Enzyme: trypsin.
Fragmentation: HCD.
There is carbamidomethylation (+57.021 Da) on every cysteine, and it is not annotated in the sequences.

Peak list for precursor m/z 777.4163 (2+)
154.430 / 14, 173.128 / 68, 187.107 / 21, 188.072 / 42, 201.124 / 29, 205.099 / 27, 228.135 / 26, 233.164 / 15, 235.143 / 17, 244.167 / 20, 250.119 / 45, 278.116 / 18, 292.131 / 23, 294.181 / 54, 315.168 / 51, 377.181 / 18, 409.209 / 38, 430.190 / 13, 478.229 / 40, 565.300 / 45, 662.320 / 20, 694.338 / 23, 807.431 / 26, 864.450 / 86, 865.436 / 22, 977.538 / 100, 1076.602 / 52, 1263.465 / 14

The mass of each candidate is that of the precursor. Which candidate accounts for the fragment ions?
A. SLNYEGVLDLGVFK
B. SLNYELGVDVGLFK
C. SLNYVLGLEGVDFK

C, peptide SLNYVLGLEGVDFK.

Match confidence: 99%
Assignments: a2 173.128, b2 201.124, internal LN 228.135, internal NY-CO 250.119, internal NY 278.116, y2 294.181, b3 315.168, internal NYV 377.181, y3 409.209, b4 478.229, y5 565.300, y6 694.338, y7 807.431, y8 864.450, y9 977.538, y10 1076.602